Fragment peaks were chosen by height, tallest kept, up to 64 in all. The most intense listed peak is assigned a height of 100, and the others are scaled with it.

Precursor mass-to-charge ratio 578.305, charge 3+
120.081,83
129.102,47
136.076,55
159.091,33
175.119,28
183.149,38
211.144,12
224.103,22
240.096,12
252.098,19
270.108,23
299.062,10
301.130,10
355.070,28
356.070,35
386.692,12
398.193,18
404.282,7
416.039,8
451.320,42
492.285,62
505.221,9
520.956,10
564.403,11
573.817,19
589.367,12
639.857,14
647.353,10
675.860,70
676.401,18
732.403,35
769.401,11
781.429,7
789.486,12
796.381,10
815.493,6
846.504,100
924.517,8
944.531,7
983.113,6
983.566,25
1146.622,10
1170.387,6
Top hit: DGPLGFYHGLSSTLLR (99%)
Modified residues: none
Chemical formula: C79H121N21O23
Calculated mass: 1731.8944 Da
Cleavages seen: 11 of 15
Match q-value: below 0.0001
From protein: Mitochondrial ornithine transporter 1 (SLC25A15, Q9Y619)
Protein positions: 164-179
Taxon: Homo sapiens
Measured neutral mass: 1731.893 Da
Order not shown by the fragments: D1-G2, S12-L15
Fragment matches:
175.119	y1
589.367	y5
676.401	y6
789.486	y7
846.504	y8
983.566	y9
492.285	y9++
1146.622	y10
573.817	y10++
647.353	y11++
675.860	y12++
732.403	y13++
520.956	y14+++
270.108	b3
252.098	b3-H2O
183.149	int PL-CO
211.144	int PL
301.130	int YH
505.221	int GFYH
120.081	F immonium
136.076	Y immonium

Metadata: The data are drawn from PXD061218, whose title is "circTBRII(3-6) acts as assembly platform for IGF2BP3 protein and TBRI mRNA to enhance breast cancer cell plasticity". The sample is from Homo sapiens. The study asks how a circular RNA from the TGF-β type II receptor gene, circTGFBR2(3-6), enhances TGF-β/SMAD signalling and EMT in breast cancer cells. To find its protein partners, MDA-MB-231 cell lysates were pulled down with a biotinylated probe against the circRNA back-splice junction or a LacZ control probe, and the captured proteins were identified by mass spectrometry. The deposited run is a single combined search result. The sample: strain: MDA-MB-231; material: cell lysate; extract: RNA pull-down with biotinylated antisense probe, on-bead tryptic digest. Proteolytic enzyme: trypsin. MS instrument: Orbitrap Exploris 480 | fragmentation: HCD.